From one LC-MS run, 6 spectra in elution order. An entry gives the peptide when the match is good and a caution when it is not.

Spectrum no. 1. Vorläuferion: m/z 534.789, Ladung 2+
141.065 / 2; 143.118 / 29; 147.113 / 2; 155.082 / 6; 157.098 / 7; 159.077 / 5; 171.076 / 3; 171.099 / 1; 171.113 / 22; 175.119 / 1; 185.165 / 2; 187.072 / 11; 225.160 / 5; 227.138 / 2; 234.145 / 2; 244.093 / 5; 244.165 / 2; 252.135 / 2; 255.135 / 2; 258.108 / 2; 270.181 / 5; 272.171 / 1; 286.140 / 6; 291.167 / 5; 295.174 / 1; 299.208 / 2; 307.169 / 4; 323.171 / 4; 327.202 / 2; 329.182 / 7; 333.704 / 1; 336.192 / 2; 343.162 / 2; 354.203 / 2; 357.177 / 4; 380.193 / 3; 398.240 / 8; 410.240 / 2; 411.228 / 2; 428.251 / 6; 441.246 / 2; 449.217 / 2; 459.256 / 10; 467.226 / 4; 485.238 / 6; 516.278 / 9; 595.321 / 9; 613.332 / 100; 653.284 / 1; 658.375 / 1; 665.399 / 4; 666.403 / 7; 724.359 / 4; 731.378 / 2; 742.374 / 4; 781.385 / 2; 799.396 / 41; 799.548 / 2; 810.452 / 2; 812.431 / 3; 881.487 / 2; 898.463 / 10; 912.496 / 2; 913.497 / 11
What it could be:
#1 GLVGEPGPAGSK | 99%
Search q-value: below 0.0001
Annotation:
141.065 / 2 (?); 143.118 / 29 (a2); 147.113 / 2 (y1); 155.082 / 6 (internal-PG); 157.098 / 7 (internal-VG); 159.077 / 5 (internal-GE-CO); 171.076 / 3 (?); 171.099 / 1 (?); 171.113 / 22 (b2); 175.119 / 1 (?); 185.165 / 2 (?); 187.072 / 11 (internal-GE); 225.160 / 5 (?); 227.138 / 2 (?); 234.145 / 2 (y2); 244.093 / 5 (?); 244.165 / 2 (?); 252.135 / 2 (internal-PGP); 255.135 / 2 (?); 258.108 / 2 (?); 270.181 / 5 (b3); 272.171 / 1 (?); 286.140 / 6 (internal-VGE); 291.167 / 5 (y3); 295.174 / 1 (?); 299.208 / 2 (a4); 307.169 / 4 (y7^2); 323.171 / 4 (internal-PGPA); 327.202 / 2 (b4); 329.182 / 7 (?); 333.704 / 1 (?); 336.192 / 2 (?); 343.162 / 2 (?); 354.203 / 2 (?); 357.177 / 4 (?); 380.193 / 3 (internal-PGPAG); 398.240 / 8 (?); 410.240 / 2 (?); 411.228 / 2 (?); 428.251 / 6 (?); 441.246 / 2 (y5-H2O); 449.217 / 2 (?); 459.256 / 10 (y5); 467.226 / 4 (internal-PGPAGS); 485.238 / 6 (?); 516.278 / 9 (y6); 595.321 / 9 (y7-H2O); 613.332 / 100 (y7); 653.284 / 1 (?); 658.375 / 1 (?); 665.399 / 4 (?); 666.403 / 7 (?); 724.359 / 4 (y8-H2O); 731.378 / 2 (?); 742.374 / 4 (y8); 781.385 / 2 (y9-H2O); 799.396 / 41 (y9); 799.548 / 2 (?); 810.452 / 2 (?); 812.431 / 3 (?); 881.487 / 2 (?); 898.463 / 10 (y10); 912.496 / 2 (?); 913.497 / 11 (?)

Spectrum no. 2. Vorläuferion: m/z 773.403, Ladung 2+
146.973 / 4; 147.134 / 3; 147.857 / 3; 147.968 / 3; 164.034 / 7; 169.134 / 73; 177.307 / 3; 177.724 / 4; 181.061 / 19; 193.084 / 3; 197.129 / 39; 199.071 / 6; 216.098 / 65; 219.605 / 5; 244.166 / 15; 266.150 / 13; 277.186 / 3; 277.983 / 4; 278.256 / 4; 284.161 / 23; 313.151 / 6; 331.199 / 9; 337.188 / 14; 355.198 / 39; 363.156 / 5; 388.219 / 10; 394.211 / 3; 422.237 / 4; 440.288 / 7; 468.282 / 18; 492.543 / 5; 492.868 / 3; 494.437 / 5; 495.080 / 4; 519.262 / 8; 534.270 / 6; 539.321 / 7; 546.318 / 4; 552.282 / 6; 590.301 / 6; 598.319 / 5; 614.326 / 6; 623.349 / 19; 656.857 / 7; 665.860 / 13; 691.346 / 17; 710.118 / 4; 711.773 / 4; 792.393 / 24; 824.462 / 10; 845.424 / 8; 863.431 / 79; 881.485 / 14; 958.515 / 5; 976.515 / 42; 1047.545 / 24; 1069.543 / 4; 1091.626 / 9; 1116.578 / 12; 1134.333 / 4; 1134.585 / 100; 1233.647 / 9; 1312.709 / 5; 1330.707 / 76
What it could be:
#1 SQPVSAIATTAMGSPK | 99%
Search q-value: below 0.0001
Annotation:
146.973 / 4 (?); 147.134 / 3 (?); 147.857 / 3 (?); 147.968 / 3 (?); 164.034 / 7 (?); 169.134 / 73 (internal-PV-CO); 177.307 / 3 (?); 177.724 / 4 (?); 181.061 / 19 (?); 193.084 / 3 (?); 197.129 / 39 (internal-PV); 199.071 / 6 (b2-NH3); 216.098 / 65 (b2); 219.605 / 5 (?); 244.166 / 15 (y2); 266.150 / 13 (internal-PVS-H2O); 277.186 / 3 (?); 277.983 / 4 (?); 278.256 / 4 (?); 284.161 / 23 (internal-PVS); 313.151 / 6 (b3); 331.199 / 9 (y3); 337.188 / 14 (?); 355.198 / 39 (internal-PVSA); 363.156 / 5 (?); 388.219 / 10 (y4); 394.211 / 3 (b4-H2O); 422.237 / 4 (?); 440.288 / 7 (?); 468.282 / 18 (internal-PVSAI); 492.543 / 5 (?); 492.868 / 3 (?); 494.437 / 5 (?); 495.080 / 4 (?); 519.262 / 8 (y5); 534.270 / 6 (?); 539.321 / 7 (internal-PVSAIA); 546.318 / 4 (?); 552.282 / 6 (b6-H2O); 590.301 / 6 (y6); 598.319 / 5 (?); 614.326 / 6 (?); 623.349 / 19 (?); 656.857 / 7 (y14-H2O^2); 665.860 / 13 (y14^2); 691.346 / 17 (y7); 710.118 / 4 (?); 711.773 / 4 (?); 792.393 / 24 (y8); 824.462 / 10 (?); 845.424 / 8 (y9-H2O); 863.431 / 79 (y9); 881.485 / 14 (?); 958.515 / 5 (?); 976.515 / 42 (y10); 1047.545 / 24 (y11); 1069.543 / 4 (?); 1091.626 / 9 (?); 1116.578 / 12 (y12-H2O); 1134.333 / 4 (?); 1134.585 / 100 (y12); 1233.647 / 9 (y13); 1312.709 / 5 (?); 1330.707 / 76 (y14)

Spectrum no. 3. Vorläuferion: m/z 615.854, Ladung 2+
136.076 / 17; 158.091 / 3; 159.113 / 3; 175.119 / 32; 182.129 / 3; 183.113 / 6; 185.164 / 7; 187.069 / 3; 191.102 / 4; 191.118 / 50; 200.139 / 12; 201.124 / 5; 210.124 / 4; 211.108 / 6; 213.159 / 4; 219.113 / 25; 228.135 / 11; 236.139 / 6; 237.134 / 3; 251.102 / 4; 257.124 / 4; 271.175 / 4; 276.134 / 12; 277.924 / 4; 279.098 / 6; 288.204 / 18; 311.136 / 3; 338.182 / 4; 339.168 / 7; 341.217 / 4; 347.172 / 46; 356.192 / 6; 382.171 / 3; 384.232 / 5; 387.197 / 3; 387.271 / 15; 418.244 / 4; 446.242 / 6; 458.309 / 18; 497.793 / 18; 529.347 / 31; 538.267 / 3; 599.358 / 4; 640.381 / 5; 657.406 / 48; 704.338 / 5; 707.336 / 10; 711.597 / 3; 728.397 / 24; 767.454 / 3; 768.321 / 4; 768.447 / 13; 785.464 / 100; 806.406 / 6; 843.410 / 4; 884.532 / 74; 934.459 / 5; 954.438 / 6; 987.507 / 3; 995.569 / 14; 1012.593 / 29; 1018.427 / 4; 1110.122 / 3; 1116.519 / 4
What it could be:
#1 AFQVQQAAVLR | 99%
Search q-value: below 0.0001
Annotation:
136.076 / 17 (?); 158.091 / 3 (y1-NH3); 159.113 / 3 (?); 175.119 / 32 (y1); 182.129 / 3 (?); 183.113 / 6 (?); 185.164 / 7 (internal-VL-CO); 187.069 / 3 (?); 191.102 / 4 (?); 191.118 / 50 (a2); 200.139 / 12 (internal-QV-CO); 201.124 / 5 (?); 210.124 / 4 (?); 211.108 / 6 (?); 213.159 / 4 (internal-VL); 219.113 / 25 (b2); 228.135 / 11 (internal-QV); 236.139 / 6 (?); 237.134 / 3 (?); 251.102 / 4 (?); 257.124 / 4 (internal-QQ); 271.175 / 4 (y2-NH3); 276.134 / 12 (internal-FQ); 277.924 / 4 (?); 279.098 / 6 (?); 288.204 / 18 (y2); 311.136 / 3 (?); 338.182 / 4 (?); 339.168 / 7 (?); 341.217 / 4 (?); 347.172 / 46 (b3); 356.192 / 6 (internal-QVQ); 382.171 / 3 (?); 384.232 / 5 (?); 387.197 / 3 (?); 387.271 / 15 (y3); 418.244 / 4 (a4); 446.242 / 6 (b4); 458.309 / 18 (y4); 497.793 / 18 (?); 529.347 / 31 (y5); 538.267 / 3 (?); 599.358 / 4 (?); 640.381 / 5 (y6-NH3); 657.406 / 48 (y6); 704.338 / 5 (?); 707.336 / 10 (?); 711.597 / 3 (?); 728.397 / 24 (?); 767.454 / 3 (?); 768.321 / 4 (?); 768.447 / 13 (?); 785.464 / 100 (y7); 806.406 / 6 (?); 843.410 / 4 (?); 884.532 / 74 (y8); 934.459 / 5 (?); 954.438 / 6 (?); 987.507 / 3 (?); 995.569 / 14 (y9-NH3); 1012.593 / 29 (y9); 1018.427 / 4 (?); 1110.122 / 3 (?); 1116.519 / 4 (?)

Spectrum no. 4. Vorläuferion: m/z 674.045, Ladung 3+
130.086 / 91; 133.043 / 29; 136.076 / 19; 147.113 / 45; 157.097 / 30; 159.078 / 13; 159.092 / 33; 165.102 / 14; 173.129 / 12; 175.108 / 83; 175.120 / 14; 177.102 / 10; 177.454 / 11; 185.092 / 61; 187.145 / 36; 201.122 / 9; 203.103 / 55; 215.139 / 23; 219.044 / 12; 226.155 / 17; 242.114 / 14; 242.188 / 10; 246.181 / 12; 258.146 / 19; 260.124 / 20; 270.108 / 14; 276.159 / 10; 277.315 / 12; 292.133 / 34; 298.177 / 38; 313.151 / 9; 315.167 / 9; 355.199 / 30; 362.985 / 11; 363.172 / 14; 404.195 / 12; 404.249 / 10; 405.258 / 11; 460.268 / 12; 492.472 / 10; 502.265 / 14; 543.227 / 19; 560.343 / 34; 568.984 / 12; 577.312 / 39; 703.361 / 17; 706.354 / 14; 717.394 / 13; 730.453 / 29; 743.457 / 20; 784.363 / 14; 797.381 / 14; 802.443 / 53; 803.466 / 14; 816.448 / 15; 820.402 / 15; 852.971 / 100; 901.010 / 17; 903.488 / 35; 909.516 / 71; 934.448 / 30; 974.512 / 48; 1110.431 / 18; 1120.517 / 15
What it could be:
#1 TTLTGLRPGTEYGIGVSAVK | 90%
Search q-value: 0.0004
Annotation:
130.086 / 91 (y1-NH3); 133.043 / 29 (?); 136.076 / 19 (Imm-Y); 147.113 / 45 (y1); 157.097 / 30 (internal-GV); 159.078 / 13 (internal-TG); 159.092 / 33 (?); 165.102 / 14 (?); 173.129 / 12 (?); 175.108 / 83 (a2); 175.120 / 14 (?); 177.102 / 10 (?); 177.454 / 11 (?); 185.092 / 61 (b2-H2O); 187.145 / 36 (internal-TL-CO); 201.122 / 9 (?); 203.103 / 55 (b2); 215.139 / 23 (internal-TL); 219.044 / 12 (?); 226.155 / 17 (?); 242.114 / 14 (?); 242.188 / 10 (?); 246.181 / 12 (y2); 258.146 / 19 (internal-VSA); 260.124 / 20 (?); 270.108 / 14 (?); 276.159 / 10 (?); 277.315 / 12 (?); 292.133 / 34 (?); 298.177 / 38 (b3-H2O); 313.151 / 9 (?); 315.167 / 9 (internal-GVSA); 355.199 / 30 (?); 362.985 / 11 (?); 363.172 / 14 (?); 404.195 / 12 (?); 404.249 / 10 (y4); 405.258 / 11 (?); 460.268 / 12 (?); 492.472 / 10 (?); 502.265 / 14 (?); 543.227 / 19 (?); 560.343 / 34 (y6); 568.984 / 12 (y17^3); 577.312 / 39 (?); 703.361 / 17 (?); 706.354 / 14 (?); 717.394 / 13 (y14^2); 730.453 / 29 (y8); 743.457 / 20 (?); 784.363 / 14 (?); 797.381 / 14 (?); 802.443 / 53 (y16^2); 803.466 / 14 (?); 816.448 / 15 (?); 820.402 / 15 (?); 852.971 / 100 (y17^2); 901.010 / 17 (y18-NH3^2); 903.488 / 35 (?); 909.516 / 71 (y18^2); 934.448 / 30 (?); 974.512 / 48 (?); 1110.431 / 18 (?); 1120.517 / 15 (?)

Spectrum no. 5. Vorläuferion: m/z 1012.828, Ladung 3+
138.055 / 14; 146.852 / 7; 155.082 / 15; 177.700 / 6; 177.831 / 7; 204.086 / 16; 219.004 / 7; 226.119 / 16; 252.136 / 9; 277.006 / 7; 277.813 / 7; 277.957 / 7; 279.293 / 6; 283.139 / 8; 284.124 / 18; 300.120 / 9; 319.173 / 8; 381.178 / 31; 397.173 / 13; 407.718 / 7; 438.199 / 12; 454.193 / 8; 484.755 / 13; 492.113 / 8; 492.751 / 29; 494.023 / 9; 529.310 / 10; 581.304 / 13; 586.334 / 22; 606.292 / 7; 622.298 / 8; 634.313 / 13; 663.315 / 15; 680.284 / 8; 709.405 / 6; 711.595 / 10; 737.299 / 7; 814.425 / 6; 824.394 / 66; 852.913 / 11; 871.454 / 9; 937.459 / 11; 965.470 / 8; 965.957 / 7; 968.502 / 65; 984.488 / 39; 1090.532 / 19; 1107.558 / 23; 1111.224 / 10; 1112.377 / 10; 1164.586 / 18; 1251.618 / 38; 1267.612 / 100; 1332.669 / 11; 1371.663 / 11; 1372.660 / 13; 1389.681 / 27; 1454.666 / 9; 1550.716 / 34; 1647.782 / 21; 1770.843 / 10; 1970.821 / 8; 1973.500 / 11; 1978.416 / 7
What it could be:
#1 GPQGLQGQQGGVGPAGPPGEP(ox)GEPGPMGPIGSR | 50%
#2 GPQGLQGQQGGVGPAGPPGEPGEP(ox)GPMGPIGSR | 30%
#3 GPQGLQGQQGGVGPAGPPGEPGEPGPM(ox)GPIGSR | 5%
#4 anything else | 15%
The fragments leave the site open.
Annotation, taking the likeliest candidate:
138.055 / 14 (?); 146.852 / 7 (?); 155.082 / 15 (b2); 177.700 / 6 (?); 177.831 / 7 (?); 204.086 / 16 (?); 219.004 / 7 (?); 226.119 / 16 (internal-PQ); 252.136 / 9 (internal-GPP); 277.006 / 7 (?); 277.813 / 7 (?); 277.957 / 7 (?); 279.293 / 6 (?); 283.139 / 8 (b3); 284.124 / 18 (internal-PGE); 300.120 / 9 (internal-GEP(ox)); 319.173 / 8 (y3); 381.178 / 31 (internal-PPGE); 397.173 / 13 (internal-PGEP(ox)); 407.718 / 7 (y8^2); 438.199 / 12 (?); 454.193 / 8 (internal-PGEP(ox)G); 484.755 / 13 (y10^2); 492.113 / 8 (?); 492.751 / 29 (?); 494.023 / 9 (?); 529.310 / 10 (y5); 581.304 / 13 (b6); 586.334 / 22 (y6); 606.292 / 7 (?); 622.298 / 8 (?); 634.313 / 13 (y13^2); 663.315 / 15 (?); 680.284 / 8 (?); 709.405 / 6 (?); 711.595 / 10 (?); 737.299 / 7 (?); 814.425 / 6 (y8); 824.394 / 66 (y17^2); 852.913 / 11 (y18^2); 871.454 / 9 (y9); 937.459 / 11 (?); 965.470 / 8 (y21^2); 965.957 / 7 (?); 968.502 / 65 (y10); 984.488 / 39 (?); 1090.532 / 19 (b12-NH3); 1107.558 / 23 (b12); 1111.224 / 10 (?); 1112.377 / 10 (?); 1164.586 / 18 (b13); 1251.618 / 38 (?); 1267.612 / 100 (y13); 1332.669 / 11 (b15); 1371.663 / 11 (b16-H2O); 1372.660 / 13 (b16-NH3); 1389.681 / 27 (b16); 1454.666 / 9 (?); 1550.716 / 34 (y16); 1647.782 / 21 (y17); 1770.843 / 10 (?); 1970.821 / 8 (?); 1973.500 / 11 (?); 1978.416 / 7 (?)

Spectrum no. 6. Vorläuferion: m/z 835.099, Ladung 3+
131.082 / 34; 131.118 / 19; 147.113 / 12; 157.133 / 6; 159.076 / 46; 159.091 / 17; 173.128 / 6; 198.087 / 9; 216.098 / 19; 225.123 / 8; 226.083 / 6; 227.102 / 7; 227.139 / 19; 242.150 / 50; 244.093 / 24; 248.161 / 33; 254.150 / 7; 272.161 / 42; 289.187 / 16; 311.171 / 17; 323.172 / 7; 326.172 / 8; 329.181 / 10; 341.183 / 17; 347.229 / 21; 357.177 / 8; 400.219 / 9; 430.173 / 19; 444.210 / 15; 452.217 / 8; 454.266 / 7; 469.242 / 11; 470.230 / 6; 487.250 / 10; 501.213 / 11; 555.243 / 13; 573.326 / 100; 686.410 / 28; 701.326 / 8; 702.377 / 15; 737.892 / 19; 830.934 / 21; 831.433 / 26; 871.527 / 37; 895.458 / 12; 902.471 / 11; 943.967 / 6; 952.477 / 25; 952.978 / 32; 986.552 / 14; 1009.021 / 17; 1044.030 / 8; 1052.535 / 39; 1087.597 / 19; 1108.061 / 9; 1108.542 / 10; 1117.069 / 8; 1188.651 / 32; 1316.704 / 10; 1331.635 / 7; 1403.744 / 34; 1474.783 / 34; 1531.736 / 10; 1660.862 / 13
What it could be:
#1 SALQSINEWASQTTDGKLPEVTK | 99%
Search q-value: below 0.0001
Annotation:
131.082 / 34 (a2); 131.118 / 19 (?); 147.113 / 12 (y1); 157.133 / 6 (?); 159.076 / 46 (b2); 159.091 / 17 (Imm-W); 173.128 / 6 (?); 198.087 / 9 (internal-QS-H2O); 216.098 / 19 (internal-QS); 225.123 / 8 (?); 226.083 / 6 (internal-NE-H2O); 227.102 / 7 (internal-PE); 227.139 / 19 (?); 242.150 / 50 (internal-LQ); 244.093 / 24 (internal-NE); 248.161 / 33 (y2); 254.150 / 7 (b3-H2O); 272.161 / 42 (b3); 289.187 / 16 (?); 311.171 / 17 (internal-LQS-H2O); 323.172 / 7 (?); 326.172 / 8 (internal-PEV); 329.181 / 10 (internal-LQS); 341.183 / 17 (?); 347.229 / 21 (y3); 357.177 / 8 (internal-INE); 400.219 / 9 (b4); 430.173 / 19 (internal-NEW); 444.210 / 15 (internal-SINE); 452.217 / 8 (?); 454.266 / 7 (?); 469.242 / 11 (b5-H2O); 470.230 / 6 (b5-NH3); 487.250 / 10 (b5); 501.213 / 11 (internal-NEWA); 555.243 / 13 (?); 573.326 / 100 (y5); 686.410 / 28 (y6); 701.326 / 8 (?); 702.377 / 15 (y13^2); 737.892 / 19 (y14^2); 830.934 / 21 (y15^2); 831.433 / 26 (y15^2 isotope); 871.527 / 37 (y8); 895.458 / 12 (y16^2); 902.471 / 11 (?); 943.967 / 6 (y17-NH3^2); 952.477 / 25 (y17^2); 952.978 / 32 (y17^2 isotope); 986.552 / 14 (y9); 1009.021 / 17 (y18^2); 1044.030 / 8 (y19-NH3^2); 1052.535 / 39 (y19^2); 1087.597 / 19 (y10); 1108.061 / 9 (y20-NH3^2); 1108.542 / 10 (?); 1117.069 / 8 (?); 1188.651 / 32 (y11); 1316.704 / 10 (y12); 1331.635 / 7 (?); 1403.744 / 34 (y13); 1474.783 / 34 (y14); 1531.736 / 10 (?); 1660.862 / 13 (y15)

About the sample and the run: organism=Mus musculus. The sample was digested using trypsin. Measured on Q Exactive (HCD).